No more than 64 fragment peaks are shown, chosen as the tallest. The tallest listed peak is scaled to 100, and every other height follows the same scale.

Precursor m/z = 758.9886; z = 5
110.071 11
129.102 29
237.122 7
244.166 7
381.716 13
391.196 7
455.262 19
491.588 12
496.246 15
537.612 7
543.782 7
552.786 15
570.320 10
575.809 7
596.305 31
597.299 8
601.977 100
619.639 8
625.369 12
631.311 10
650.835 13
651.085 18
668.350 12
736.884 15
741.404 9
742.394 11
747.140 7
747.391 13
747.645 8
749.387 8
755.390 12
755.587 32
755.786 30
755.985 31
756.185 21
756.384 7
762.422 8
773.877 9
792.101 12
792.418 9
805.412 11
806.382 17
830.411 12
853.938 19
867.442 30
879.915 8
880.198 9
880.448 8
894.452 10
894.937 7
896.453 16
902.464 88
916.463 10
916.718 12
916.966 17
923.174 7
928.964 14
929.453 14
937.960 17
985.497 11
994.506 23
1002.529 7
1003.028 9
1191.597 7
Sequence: KFDKDGDGKLSPEELQSIPPHHGQPGPHHAVPGGPK
Estimated probability: 99%
Chemical formula: C168H256N50O51
Intensity explained: 76%
Bonds covered: 19 of 35
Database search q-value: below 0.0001
Species: Akkermansia muciniphila
Observed mass: 3789.907 Da
Assignments: immonium H = 110.07 | y1-18 = 129.10 | y2 = 244.17 | y8(2+) = 381.72 | b3 = 391.20 | y5 = 455.26 | y15(3+) = 491.59 | b9(2+) = 496.25 | b10-18(2+) = 543.78 | b10(2+) = 552.79 | y12(2+) = 575.81 | b11(2+) = 596.31 | y18(3+) = 601.98 | y7 = 625.37 | y14(2+) = 668.35 | y15(2+) = 736.88 | precursor-18(5+) = 755.39 | precursor-17(5+) = 755.59 | precursor-17(5+) iso1 = 755.79 | precursor-17(5+) iso2 = 755.99 | precursor-17(5+) iso3 = 756.19 | y8 = 762.42 | b14(2+) = 773.88 | y16(2+) = 805.41 | b7 = 806.38 | b15(2+) = 830.41 | y17(2+) = 853.94 | y25(3+) = 867.44 | b16(2+) = 894.45 | y26(3+) = 896.45 | y18(2+) = 902.46 | b17-18(2+) = 928.96 | b17-17(2+) = 929.45 | b17(2+) = 937.96 | b18-18(2+) = 985.50 | b18(2+) = 994.51 | y20(2+) = 1002.53 | y20(2+) iso1 = 1003.03 | b11 = 1191.60

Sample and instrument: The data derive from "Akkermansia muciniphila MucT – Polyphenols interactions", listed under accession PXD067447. Taxon: Akkermansia muciniphila ATCC BAA-835. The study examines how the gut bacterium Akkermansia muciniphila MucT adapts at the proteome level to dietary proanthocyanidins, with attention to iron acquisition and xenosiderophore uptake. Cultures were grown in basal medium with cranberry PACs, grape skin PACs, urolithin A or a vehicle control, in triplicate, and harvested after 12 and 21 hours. Sample conditions: strain: MucT (ATCC BAA-835); material: cells; medium: basal medium; treatment: vehicle control; time: 12 h. Protease used: trypsin. Fragmentation was carried out by HCD, with Orbitrap Exploris 480 as the instrument.